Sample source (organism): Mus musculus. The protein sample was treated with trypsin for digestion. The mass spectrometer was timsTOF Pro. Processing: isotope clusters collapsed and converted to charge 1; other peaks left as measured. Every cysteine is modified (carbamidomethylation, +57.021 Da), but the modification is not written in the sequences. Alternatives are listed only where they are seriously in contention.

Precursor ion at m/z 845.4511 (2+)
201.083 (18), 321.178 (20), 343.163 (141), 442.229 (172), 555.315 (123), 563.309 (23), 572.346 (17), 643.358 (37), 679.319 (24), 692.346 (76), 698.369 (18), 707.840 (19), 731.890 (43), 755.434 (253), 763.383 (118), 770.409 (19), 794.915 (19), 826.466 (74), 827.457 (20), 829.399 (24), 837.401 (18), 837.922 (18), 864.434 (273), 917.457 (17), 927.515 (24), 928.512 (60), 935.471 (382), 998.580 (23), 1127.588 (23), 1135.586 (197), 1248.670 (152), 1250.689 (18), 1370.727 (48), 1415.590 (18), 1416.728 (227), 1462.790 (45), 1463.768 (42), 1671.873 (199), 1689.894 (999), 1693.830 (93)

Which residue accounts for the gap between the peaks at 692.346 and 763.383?
Measured gap 71.037 versus residue mass 71.037: a match to alanine (A).

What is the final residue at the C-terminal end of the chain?
K = lysine.

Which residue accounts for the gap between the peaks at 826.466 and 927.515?
The spacing comes out at 101.049. That corresponds to threonine (T), residue mass 101.048.

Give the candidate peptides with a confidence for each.
#1 NIDVLK[Lactyl]ATAEEISSK | 0.90

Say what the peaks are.
y3 = 321.178; b3 = 343.163; b4 = 442.229; b5 = 555.315; y5 = 563.309; y6 = 692.346; y13++ = 731.890; b6 = 755.434; y7 = 763.383; b7 = 826.466; y8 = 864.434; y9-H2O = 917.457; b8 = 927.515; y9 = 935.471; b10 = 1127.588; y10 = 1135.586; y11 = 1248.670; y13 = 1462.790; precursor = 1689.894

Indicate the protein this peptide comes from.
2,4-dienoyl-CoA reductase [(3E)-enoyl-CoA-producing], mitochondrial (Decr1, Q9CQ62), residues 92 to 106.

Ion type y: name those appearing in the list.
y3, y5, y6, y7, y8, y9, y10, y11 and y13.

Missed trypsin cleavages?
Zero.